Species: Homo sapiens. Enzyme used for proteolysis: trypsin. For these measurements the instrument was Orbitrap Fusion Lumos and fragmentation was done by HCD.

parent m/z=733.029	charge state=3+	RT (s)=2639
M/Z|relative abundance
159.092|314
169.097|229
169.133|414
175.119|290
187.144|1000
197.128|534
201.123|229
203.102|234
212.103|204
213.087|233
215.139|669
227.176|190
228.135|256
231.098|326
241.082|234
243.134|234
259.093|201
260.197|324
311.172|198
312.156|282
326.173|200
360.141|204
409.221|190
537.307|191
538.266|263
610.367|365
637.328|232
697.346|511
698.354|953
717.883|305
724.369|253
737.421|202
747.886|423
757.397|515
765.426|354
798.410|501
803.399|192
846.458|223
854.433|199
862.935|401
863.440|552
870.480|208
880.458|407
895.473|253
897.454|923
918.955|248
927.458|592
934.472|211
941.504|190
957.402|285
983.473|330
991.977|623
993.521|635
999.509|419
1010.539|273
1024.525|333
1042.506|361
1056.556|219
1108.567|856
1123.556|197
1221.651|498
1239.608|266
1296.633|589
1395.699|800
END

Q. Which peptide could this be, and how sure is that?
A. LTEEETVC(+71.04)LDLDKVEAYR (very likely)

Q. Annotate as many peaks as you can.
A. y1 at 175.119; a2 at 187.144; b2-H2O at 197.128; int TV at 201.123; int TE-CO at 203.102; int TE-H2O at 213.087; b2 at 215.139; int TE at 231.098; int EE-H2O at 241.082; int EE at 259.093; b3-H2O at 326.173; int TEE at 360.141; y3 at 409.221; y4 at 538.266; y5 at 637.328; y11++ at 698.354; y12++ at 747.886; y6 at 765.426; y13++ at 798.410; y14-NH3++ at 854.433; y14++ at 862.935; y7-NH3 at 863.440; y7 at 880.458; y15-NH3++ at 918.955; y15++ at 927.458; y16-NH3++ at 983.473; y16++ at 991.977; y17++ at 1042.506; y9 at 1108.567; y10 at 1221.651; y11 at 1395.699